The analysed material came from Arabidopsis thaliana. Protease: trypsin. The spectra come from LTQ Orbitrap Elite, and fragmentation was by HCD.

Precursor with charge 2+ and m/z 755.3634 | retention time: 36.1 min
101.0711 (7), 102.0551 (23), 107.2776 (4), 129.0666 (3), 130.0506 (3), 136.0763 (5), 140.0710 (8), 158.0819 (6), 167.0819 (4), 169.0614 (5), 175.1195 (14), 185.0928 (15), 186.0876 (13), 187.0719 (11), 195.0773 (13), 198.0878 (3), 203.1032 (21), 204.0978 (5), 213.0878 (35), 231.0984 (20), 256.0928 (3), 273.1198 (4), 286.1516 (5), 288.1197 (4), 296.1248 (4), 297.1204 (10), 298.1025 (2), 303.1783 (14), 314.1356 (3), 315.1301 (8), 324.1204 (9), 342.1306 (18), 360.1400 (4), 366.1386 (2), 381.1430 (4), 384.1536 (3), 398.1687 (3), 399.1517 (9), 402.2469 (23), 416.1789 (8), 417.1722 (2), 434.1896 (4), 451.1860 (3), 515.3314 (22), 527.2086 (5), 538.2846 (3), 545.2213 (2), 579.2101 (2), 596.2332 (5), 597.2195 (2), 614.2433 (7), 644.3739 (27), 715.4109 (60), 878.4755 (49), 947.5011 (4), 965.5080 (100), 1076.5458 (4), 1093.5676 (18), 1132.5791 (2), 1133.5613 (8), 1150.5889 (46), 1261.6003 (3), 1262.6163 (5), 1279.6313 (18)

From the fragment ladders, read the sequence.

The 2+ precursor ion, m/z 755.3634, has neutral mass 1508.712 Da.

With water plus a proton (19.018) as the starting point, the y ladder from the C-terminus reads:
y1 175.1195: +156.1017 = R
y2 303.1783: +128.0588 = Q
y3 402.2469: +99.0686 = V
y4 515.3314: +113.0845 = L/I
y5 644.3739: +129.0425 = E
y6 715.4109: +71.0370 = A
y7 878.4755: +163.0646 = Y
y8 965.5080: +87.0325 = S
y9 1093.5676: +128.0596 = Q
y10 1150.5889: +57.0213 = G
y11 1279.6313: +129.0424 = E
Last y -> MH+ (whole peptide): 230.09 = maybe E + T; order not shown

b fragments, read from the N-terminus, starting with one proton (1.007):
b2 231.0984: +230.0911 = maybe E + T, or M + V; order not shown
b3 360.1400: +129.0416 = E
b5 545.2213: +185.0813 = maybe A + N, or G + Q; order not shown

The steps fix <gap 230.0911>EGQSYAELVQR, where a mass stands for residues that they leave open. L stands for leucine or isoleucine, which have the same mass.

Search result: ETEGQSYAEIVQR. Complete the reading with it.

Gap 230.0911 -> ET (230.090)
Calculated mass 1508.711 Da; observed 1508.712 Da.

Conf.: 0.99
Peak annotations: 175.12 [y1], 303.18 [y2], 402.25 [y3], 515.33 [y4], 644.37 [y5], 715.41 [y6], 878.48 [y7], 965.51 [y8], 1093.57 [y9], 1150.59 [y10], 1279.63 [y11], 231.10 [b2], 360.14 [b3], 545.22 [b5], 286.15 [y2-NH3], 947.50 [y8-H2O], 1076.55 [y9-NH3], 538.28 [y9-H2O²⁺], 1132.58 [y10-H2O], 1133.56 [y10-NH3], 213.09 [b2-H2O], 342.13 [b3-H2O], 399.15 [b4-H2O], 527.21 [b5-H2O], 614.24 [b6-H2O], 102.06 [a1], 203.10 [a2], 169.06 [internal-EG-H2O], 186.09 [internal-GQ], 187.07 [internal-EG], 273.12 [internal-GQS], 288.12 [internal-TEG], 297.12 [internal-EGQ-H2O], 315.13 [internal-EGQ], 416.18 [internal-TEGQ], 451.19 [internal-SYAE], 101.07 [immonium Q], 136.08 [immonium Y]